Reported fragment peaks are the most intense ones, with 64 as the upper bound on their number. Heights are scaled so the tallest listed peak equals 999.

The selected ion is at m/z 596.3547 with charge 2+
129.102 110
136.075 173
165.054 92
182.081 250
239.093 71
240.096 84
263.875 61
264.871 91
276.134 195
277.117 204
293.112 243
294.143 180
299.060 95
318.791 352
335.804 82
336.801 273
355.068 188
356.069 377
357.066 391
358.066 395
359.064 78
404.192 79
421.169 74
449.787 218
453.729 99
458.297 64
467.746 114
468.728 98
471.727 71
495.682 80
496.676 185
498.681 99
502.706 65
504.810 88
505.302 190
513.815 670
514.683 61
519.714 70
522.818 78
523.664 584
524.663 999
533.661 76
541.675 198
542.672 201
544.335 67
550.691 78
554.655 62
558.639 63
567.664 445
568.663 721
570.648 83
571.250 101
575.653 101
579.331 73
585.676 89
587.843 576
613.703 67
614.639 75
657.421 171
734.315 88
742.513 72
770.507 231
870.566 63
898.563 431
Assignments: 294.143 y2; 544.335 b4; 657.421 b5; 770.507 b6; 898.563 b7; 449.787 b7(2+); 513.815 b8(2+); 276.134 y2-H2O; 277.117 y2-NH3; 404.192 y3-H2O; 504.810 b8-H2O(2+); 505.302 b8-NH3(2+); 742.513 a6; 870.566 a7; 587.843 p-NH3(2+)
What it could be: {"KRKMILQQF": 0.99}
PTMs: none; Formula: C54H94N16O12S; Monoisotopic mass: 1190.6958 Da; Bonds covered: 5 of 8; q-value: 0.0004; Source protein: DNA replication licensing factor MCM2 (MCM2, P49736); Measured neutral mass: 1190.695 Da; Order not fixed by the main ion series: K1-M4

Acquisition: The sample analysed here came from Homo sapiens. Experimental condition: material: tumor tissue; clinical group: clear cell renal cell carcinoma; extract: HLA class I peptides (W6/32 immunoprecipitation). The workflow contained no protease digestion step. Note that the data were acquired on LTQ Orbitrap with HCD fragmentation.